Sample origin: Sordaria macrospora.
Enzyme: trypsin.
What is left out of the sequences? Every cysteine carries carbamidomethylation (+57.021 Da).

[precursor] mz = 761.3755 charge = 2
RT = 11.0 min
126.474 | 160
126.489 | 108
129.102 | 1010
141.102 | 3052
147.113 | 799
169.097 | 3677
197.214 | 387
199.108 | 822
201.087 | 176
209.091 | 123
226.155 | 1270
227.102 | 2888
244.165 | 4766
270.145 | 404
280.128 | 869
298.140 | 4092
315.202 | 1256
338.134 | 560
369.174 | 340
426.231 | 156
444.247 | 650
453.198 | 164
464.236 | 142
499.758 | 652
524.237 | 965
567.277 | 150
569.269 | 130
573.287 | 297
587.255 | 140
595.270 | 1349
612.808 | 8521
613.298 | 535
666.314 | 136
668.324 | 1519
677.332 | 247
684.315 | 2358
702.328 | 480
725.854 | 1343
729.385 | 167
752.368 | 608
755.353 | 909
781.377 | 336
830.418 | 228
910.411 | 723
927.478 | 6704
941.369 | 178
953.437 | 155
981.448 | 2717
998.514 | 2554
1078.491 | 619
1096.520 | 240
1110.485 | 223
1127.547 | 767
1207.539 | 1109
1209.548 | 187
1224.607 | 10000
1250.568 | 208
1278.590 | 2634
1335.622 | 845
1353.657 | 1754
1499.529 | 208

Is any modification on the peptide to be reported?
Negative.

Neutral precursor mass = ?
1520.736 Da, found by subtracting 1.00728 from the m/z and multiplying the difference by 2.

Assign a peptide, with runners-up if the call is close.
APEPEAPKEEEAPK
Assignment confidence: almost certain

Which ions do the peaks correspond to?
129.102 = y1-H2O, 141.102 = a2, 147.113 = y1, 169.097 = b2, 199.108 = internal-PE-CO, 201.087 = internal-EA, 209.091 = internal-PE-H2O, 226.155 = y2-H2O, 227.102 = internal-PE, 244.165 = y2, 270.145 = a3, 280.128 = b3-H2O, 298.140 = b3, 315.202 = y3, 426.231 = y4-H2O, 444.247 = y4, 453.198 = internal-PEPE, 464.236 = y8^2, 499.758 = y9^2, 524.237 = b5, 567.277 = a6, 573.287 = y5, 595.270 = b6, 612.808 = y11^2, 668.324 = y12-H2O^2, 677.332 = y12^2, 684.315 = y6-H2O, 702.328 = y6, 725.854 = y13^2, 752.368 = precursor-H2O^2, 830.418 = y7, 927.478 = y8, 998.514 = y9, 1078.491 = b10, 1127.547 = y10, 1207.539 = b11, 1224.607 = y11, 1278.590 = b12, 1335.622 = y12-H2O, 1353.657 = y12

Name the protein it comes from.
threonine--tRNA ligase (SMACR_03505, A0A8S8ZFC1), residues 596 to 609.

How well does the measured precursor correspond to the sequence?
Since the calculated m/z is 761.3752, the error works out to +0.4 ppm.